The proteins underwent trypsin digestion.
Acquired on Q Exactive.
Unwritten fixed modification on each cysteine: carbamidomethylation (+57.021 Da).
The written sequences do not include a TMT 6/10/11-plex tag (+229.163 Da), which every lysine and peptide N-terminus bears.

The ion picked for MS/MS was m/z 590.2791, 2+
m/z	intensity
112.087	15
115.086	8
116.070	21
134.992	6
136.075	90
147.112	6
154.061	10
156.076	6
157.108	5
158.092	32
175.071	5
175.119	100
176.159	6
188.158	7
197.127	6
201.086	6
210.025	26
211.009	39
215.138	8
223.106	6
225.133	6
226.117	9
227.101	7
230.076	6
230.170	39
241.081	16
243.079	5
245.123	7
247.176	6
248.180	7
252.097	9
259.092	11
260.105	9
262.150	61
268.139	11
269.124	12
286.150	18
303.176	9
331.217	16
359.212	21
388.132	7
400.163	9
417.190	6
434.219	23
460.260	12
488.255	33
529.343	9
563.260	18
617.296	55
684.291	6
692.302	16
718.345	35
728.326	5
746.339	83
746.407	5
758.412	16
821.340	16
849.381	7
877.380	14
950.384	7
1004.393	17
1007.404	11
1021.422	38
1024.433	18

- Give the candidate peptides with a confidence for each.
  - EEEEMQR (99%)

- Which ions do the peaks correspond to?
  175.119: y1 | 746.339: b4 | 617.296: b3 | 230.170: whole tag | 718.345: a4 | 488.255: b2 | 158.092: y1-NH3 | 434.219: y3 | 359.212: b1 | 286.150: y2-NH3 | 563.260: y4 | 241.081: EE-H2O internal | 821.340: y6 | 692.302: y5 | 331.217: a1 | 112.087: R-NH3 immonium | 877.380: b5 | 460.260: a2 | 259.092: EE internal | 260.105: MQ internal | 303.176: y2 | 388.132: EEE internal | 849.381: a5 | 417.190: y3-NH3 | 728.326: b4-H2O | 157.108: y1-H2O